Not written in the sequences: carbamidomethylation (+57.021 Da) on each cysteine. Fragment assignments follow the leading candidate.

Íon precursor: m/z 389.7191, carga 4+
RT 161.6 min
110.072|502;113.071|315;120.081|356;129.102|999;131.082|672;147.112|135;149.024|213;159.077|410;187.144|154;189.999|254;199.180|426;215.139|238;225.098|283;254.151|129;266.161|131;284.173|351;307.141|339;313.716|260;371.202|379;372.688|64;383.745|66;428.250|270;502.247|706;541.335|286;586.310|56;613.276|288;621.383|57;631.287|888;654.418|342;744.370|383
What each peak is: y1-H2O+ = 129.102 | y5+ = 631.287 | y4+ = 502.247 | a2+ = 131.082 | immonium H = 110.072 | b2+ = 159.077 | y6+ = 744.370 | y3+ = 371.202 | y2+ = 284.173 | y5-H2O++ = 307.141 | y5-H2O+ = 613.276 | internal SH = 225.098 | internal LKDA = 428.250 | internal TL = 215.139 | internal TL-CO = 187.144 | y1+ = 147.112 | y2-H2O+ = 266.161 | b3-H2O+ = 254.151 | y6++ = 372.688 | y10++ = 586.310
Candidate: GTLLKDALLEMSHK
Assignment confidence: 99%
Bond coverage: 8 of 13 | Source protein: Arabinose 5-phosphate isomerase (kdsD, Q88P95) | Taxon: Pseudomonas putida | Order not shown by the fragments: G1-T2, K5-L8

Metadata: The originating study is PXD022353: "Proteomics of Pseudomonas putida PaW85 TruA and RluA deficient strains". The biological material was derived from Pseudomonas putida KT2440. Proteolytic enzyme: trypsin. The mass spectrometer used for acquisition was LTQ Orbitrap XL.